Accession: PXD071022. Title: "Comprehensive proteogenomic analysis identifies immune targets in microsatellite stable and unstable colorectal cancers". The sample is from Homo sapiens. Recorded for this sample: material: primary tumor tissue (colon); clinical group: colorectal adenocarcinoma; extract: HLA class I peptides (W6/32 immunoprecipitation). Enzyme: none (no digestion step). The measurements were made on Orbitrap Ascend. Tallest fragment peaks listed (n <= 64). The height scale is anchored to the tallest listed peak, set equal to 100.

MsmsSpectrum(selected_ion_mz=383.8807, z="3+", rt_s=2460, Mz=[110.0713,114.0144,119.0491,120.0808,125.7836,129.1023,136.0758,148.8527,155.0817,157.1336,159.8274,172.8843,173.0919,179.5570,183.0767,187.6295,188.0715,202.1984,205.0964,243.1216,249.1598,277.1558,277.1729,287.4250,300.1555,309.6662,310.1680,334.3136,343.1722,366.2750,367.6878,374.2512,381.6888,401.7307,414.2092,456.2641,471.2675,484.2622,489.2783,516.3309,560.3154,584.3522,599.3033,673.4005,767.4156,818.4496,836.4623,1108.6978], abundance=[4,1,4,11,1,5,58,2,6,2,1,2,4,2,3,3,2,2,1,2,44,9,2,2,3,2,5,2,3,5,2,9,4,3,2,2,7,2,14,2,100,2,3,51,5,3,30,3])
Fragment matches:
  136.0758 Imm-Y
  173.0919 a2
  183.0767 b2-18
  187.6295 y3(2+)
  249.1598 LY-28 internal
  277.1558 LY internal
  300.1555 IAD internal
  343.1722 ADR internal
  374.2512 y3
  471.2675 y4-18
  489.2783 y4
  560.3154 y5
  673.4005 y6
  818.4496 y7-18
  836.4623 y7
Candidate: EALYIADRKA
Estimated probability: 99%
Could also be: nothing close
Modified residues: none
Mass error: +1.1 ppm
Explained intensity: 78%
Bonds covered: 5 of 9
Protein: SNW domain-containing protein 1 (SNW1, Q13573)
Location: 289-298
Species: Homo sapiens
Neutral mass: 1148.620 Da
Order not fixed by the main ion series: E1-L3, R8-A10